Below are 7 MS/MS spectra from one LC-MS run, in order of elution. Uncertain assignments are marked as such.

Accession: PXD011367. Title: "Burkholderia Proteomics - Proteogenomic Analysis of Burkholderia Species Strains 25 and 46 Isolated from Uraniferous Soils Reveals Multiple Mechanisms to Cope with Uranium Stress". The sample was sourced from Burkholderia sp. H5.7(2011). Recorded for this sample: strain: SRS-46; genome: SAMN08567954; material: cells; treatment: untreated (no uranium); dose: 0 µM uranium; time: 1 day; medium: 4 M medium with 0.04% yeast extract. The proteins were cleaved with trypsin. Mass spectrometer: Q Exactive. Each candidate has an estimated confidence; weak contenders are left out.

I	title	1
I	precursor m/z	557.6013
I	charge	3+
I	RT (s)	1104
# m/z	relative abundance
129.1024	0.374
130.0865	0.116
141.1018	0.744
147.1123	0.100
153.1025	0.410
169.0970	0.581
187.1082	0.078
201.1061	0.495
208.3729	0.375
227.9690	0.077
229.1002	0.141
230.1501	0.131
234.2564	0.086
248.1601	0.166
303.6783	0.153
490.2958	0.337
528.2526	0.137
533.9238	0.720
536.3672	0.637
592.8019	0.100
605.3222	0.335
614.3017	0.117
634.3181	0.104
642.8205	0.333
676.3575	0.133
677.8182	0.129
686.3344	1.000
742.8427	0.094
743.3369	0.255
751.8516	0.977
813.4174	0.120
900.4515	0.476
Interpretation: APMSGNNVSHAN(deam)NKTK
Certainty: 95%
Measured neutral mass: 1669.782 Da
Residues the ladder does not order: N6-V8, N13-K14
Interpreted peaks:
129.1024 → y1-H2O
130.0865 → y1-NH3
141.1018 → a2
147.1123 → y1
169.0970 → b2
187.1082 → int. VS
201.1061 → int. PM-CO
229.1002 → int. PM
230.1501 → y2-H2O
248.1601 → y2
490.2958 → y4
533.9238 → y15+++
605.3222 → y5
614.3017 → y11++
642.8205 → y12++
676.3575 → y6
677.8182 → y13-NH3++
686.3344 → y13++
742.8427 → y14-H2O++
743.3369 → y14-NH3++
751.8516 → y14++
813.4174 → y7
900.4515 → y8

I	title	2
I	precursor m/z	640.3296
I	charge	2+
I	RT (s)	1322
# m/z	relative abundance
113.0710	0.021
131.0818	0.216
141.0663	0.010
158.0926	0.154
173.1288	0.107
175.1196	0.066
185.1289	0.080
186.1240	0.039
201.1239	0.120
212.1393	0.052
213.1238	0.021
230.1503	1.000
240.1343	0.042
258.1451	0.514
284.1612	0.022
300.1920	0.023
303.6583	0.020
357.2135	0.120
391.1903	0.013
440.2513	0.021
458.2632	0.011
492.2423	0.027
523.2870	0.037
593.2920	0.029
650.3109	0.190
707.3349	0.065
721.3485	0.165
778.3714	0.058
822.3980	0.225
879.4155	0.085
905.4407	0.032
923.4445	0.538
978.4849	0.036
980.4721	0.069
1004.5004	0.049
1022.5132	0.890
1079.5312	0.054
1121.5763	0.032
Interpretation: (cam)-TVVTTAGTTSER
Certainty: 80%
Measured neutral mass: 1278.645 Da
Interpreted peaks:
131.0818 → a1
158.0926 → y1-NH3
173.1288 → int. VT-CO
175.1196 → y1
201.1239 → int. VT
230.1503 → a2
240.1343 → b2-H2O
258.1451 → b2
300.1920 → int. VVT
357.2135 → b3
391.1903 → y3
440.2513 → b4-H2O
458.2632 → b4
492.2423 → y4
593.2920 → y5
650.3109 → y6
721.3485 → y7
822.3980 → y8
905.4407 → y9-H2O
923.4445 → y9
1004.5004 → y10-H2O
1022.5132 → y10
1121.5763 → y11

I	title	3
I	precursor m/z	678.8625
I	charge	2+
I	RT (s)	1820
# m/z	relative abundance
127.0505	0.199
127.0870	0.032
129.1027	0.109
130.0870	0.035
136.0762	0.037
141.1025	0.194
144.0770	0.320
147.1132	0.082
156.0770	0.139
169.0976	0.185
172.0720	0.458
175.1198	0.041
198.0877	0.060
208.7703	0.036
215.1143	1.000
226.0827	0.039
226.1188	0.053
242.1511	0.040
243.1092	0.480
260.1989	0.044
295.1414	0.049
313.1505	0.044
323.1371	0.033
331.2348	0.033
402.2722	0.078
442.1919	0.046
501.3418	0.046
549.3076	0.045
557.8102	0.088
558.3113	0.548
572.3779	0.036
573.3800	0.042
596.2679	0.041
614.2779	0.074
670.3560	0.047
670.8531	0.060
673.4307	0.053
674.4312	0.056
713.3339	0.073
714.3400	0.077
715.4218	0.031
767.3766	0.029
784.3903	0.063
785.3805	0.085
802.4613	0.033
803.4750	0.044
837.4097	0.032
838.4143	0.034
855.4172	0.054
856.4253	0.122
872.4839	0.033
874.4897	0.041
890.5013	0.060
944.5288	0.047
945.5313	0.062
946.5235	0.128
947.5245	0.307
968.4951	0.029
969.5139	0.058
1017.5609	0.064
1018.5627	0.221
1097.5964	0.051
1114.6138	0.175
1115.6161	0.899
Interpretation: (cam)-NAPAGSETAVAALK
Certainty: 85%
Measured neutral mass: 1355.710 Da
Residues the ladder does not order: G5-S6
Interpreted peaks:
129.1027 → y1-H2O
130.0870 → y1-NH3
141.1025 → int. AP-CO
144.0770 → a1
147.1132 → y1
169.0976 → int. AP
172.0720 → b1
215.1143 → a2
226.0827 → b2-NH3
226.1188 → int. PAG
242.1511 → int. AVA
243.1092 → b2
260.1989 → y2
313.1505 → int. PAGS
323.1371 → b3-NH3
331.2348 → y3
402.2722 → y4
442.1919 → int. PAGSE
501.3418 → y5
557.8102 → y12++
572.3779 → y6
673.4307 → y7
802.4613 → y8
946.5235 → y10
1017.5609 → y11
1097.5964 → y12-NH3
1114.6138 → y12

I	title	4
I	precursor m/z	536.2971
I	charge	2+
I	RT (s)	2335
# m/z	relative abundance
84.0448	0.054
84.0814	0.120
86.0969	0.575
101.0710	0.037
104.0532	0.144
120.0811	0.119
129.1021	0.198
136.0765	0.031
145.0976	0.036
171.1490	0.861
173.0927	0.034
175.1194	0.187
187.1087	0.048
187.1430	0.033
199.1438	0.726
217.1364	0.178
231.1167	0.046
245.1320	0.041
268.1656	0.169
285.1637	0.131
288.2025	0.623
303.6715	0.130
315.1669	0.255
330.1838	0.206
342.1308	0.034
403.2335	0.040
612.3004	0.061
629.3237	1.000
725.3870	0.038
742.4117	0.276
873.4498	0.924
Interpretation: no confident match
Measured neutral mass: 1070.580 Da

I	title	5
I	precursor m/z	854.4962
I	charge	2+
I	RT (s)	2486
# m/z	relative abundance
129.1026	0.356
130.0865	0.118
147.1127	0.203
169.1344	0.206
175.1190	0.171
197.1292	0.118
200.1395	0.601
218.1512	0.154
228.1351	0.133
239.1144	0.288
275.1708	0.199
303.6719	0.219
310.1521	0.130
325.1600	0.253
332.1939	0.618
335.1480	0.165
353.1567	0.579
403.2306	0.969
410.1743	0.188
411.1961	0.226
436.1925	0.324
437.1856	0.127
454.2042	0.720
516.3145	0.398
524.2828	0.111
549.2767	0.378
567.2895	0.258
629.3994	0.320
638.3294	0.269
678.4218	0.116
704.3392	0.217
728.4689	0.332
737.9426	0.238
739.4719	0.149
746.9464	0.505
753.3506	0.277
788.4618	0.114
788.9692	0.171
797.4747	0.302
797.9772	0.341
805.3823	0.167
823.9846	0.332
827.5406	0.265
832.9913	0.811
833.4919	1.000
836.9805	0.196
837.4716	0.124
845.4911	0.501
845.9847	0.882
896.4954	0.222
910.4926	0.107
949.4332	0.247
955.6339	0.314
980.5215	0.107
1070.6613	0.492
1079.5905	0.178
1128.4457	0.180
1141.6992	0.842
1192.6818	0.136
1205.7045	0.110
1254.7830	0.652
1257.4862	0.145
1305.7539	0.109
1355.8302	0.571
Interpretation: (carb)-ATHTLADKVVLIAGGAK
Certainty: 90%
Measured neutral mass: 1706.978 Da
Residues the ladder does not order: none
Interpreted peaks:
129.1026 → y1-H2O
130.0865 → y1-NH3
147.1127 → y1
200.1395 → y2-H2O
218.1512 → y2
239.1144 → int. TH
275.1708 → y3
325.1600 → a3
332.1939 → y4
335.1480 → b3-H2O
353.1567 → b3
403.2306 → y5
436.1925 → b4-H2O
454.2042 → b4
516.3145 → y6
549.2767 → b5-H2O
567.2895 → b5
629.3994 → y7
638.3294 → b6
678.4218 → y14++
728.4689 → y8
737.9426 → y15-H2O++
746.9464 → y15++
753.3506 → b7
788.4618 → y16-H2O++
788.9692 → y16-NH3++
797.4747 → y16++
797.9772 → y16++ M+1
827.5406 → y9
845.4911 → parent-H2O++
845.9847 → parent-NH3++
955.6339 → y10
980.5215 → b9
1070.6613 → y11
1079.5905 → b10
1141.6992 → y12
1192.6818 → b11
1254.7830 → y13
1305.7539 → b12
1355.8302 → y14

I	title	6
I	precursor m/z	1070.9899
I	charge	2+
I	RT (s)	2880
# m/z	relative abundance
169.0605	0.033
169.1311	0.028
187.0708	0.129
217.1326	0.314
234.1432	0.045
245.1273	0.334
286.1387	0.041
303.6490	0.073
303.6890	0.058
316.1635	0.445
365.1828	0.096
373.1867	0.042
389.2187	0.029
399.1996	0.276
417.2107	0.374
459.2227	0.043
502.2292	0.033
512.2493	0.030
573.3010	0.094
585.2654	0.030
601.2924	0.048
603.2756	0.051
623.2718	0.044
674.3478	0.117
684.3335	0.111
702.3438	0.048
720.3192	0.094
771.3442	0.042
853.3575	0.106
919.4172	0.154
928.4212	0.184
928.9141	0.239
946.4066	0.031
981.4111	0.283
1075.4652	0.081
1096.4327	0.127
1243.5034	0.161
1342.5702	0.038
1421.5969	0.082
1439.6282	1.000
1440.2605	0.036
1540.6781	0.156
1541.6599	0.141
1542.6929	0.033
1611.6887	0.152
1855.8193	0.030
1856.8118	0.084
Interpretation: EGVPFATPVFDGATEEE(me)M(ox)GK
Certainty: 40%
Runners-up: EGVPFATPVFDGATEE(me)EM(ox)GK (35%); EGVPFATPVFDGATEEEM(ox)GK(me) (10%)
The fragments leave the site open.
Measured neutral mass: 2139.965 Da
Interpreted peaks (best match):
169.0605 → b2-H2O
187.0708 → b2
217.1326 → int. PF-CO
245.1273 → int. PF
286.1387 → b3
316.1635 → int. PFA
365.1828 → b4-H2O
417.2107 → int. PFAT
459.2227 → int. PVFD
512.2493 → b5-H2O
573.3010 → a6
601.2924 → b6
623.2718 → y5
674.3478 → a7
684.3335 → b7-H2O
702.3438 → b7
720.3192 → y13++
853.3575 → y7
919.4172 → y17-H2O++
928.4212 → y17++
981.4111 → y9
1096.4327 → y10
1243.5034 → y11
1342.5702 → y12
1421.5969 → y13-H2O
1439.6282 → y13
1540.6781 → y14
1611.6887 → y15
1855.8193 → y17

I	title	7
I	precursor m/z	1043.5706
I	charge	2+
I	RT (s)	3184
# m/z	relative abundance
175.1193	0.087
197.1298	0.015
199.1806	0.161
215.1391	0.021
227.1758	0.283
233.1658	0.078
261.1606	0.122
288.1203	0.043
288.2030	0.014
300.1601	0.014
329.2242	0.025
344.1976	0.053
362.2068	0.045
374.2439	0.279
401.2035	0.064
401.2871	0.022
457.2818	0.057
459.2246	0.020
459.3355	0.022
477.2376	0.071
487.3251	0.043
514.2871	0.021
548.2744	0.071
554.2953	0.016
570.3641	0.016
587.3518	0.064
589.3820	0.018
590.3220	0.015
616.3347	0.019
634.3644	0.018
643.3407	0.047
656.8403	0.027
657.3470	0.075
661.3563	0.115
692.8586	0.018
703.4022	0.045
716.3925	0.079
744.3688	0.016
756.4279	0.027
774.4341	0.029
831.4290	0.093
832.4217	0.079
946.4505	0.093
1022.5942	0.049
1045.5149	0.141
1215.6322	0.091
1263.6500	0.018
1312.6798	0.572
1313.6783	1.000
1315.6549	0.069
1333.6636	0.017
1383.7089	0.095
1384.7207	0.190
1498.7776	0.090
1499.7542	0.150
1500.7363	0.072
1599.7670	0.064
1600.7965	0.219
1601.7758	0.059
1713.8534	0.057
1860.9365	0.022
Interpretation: IIFLTEGPGIVDDEGE(me)LVR
Certainty: 40%
Runners-up: IIFLTEGPGIVDDEGELVR(me) (30%)
The fragments leave the site open.
Measured neutral mass: 2085.127 Da
Interpreted peaks (best match):
175.1193 → y1
197.1298 → int. LT-H2O
199.1806 → a2
215.1391 → int. LT
227.1758 → b2
233.1658 → int. IF-CO
261.1606 → int. IF
288.1203 → int. TEG
344.1976 → int. FLT-H2O
362.2068 → int. FLT
374.2439 → b3
401.2035 → int. LTEG
459.3355 → a4
487.3251 → b4
570.3641 → b5-H2O
587.3518 → y5
656.8403 → y12++
716.3925 → y6
756.4279 → b7-H2O
774.4341 → b7
831.4290 → y7
946.4505 → y8
1045.5149 → y9
1215.6322 → y11
1312.6798 → y12
1499.7542 → b14
1599.7670 → y15